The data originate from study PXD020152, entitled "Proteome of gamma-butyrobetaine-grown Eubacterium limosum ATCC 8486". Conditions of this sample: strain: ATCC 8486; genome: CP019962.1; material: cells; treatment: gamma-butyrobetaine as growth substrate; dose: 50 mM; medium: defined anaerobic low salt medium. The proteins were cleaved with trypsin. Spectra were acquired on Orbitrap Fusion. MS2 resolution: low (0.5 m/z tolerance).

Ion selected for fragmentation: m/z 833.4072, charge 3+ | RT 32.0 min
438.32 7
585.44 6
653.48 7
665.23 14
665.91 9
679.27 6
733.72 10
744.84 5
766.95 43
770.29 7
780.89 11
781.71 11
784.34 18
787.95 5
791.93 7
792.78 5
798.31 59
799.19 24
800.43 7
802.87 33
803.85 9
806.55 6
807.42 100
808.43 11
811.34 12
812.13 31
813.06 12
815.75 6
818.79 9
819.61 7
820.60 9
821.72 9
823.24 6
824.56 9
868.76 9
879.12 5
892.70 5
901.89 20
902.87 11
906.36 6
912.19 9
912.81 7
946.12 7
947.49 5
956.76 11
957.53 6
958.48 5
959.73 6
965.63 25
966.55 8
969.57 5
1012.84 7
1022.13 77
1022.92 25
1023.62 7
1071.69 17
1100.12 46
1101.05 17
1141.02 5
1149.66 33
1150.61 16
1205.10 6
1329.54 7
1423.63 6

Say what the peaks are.
438.32: b5-H2O, 585.44: b11++, 665.23: y11++, 766.95: y20+++, 784.34: y13++, 901.89: y15++, 965.63: y16++, 1022.13: y17++, 1071.69: y18++, 1100.12: y19++, 1149.66: y20++, 1329.54: y11

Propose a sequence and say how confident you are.
* VTVGVIQYATHPSLDNC(+57.02)YEGFK 0.99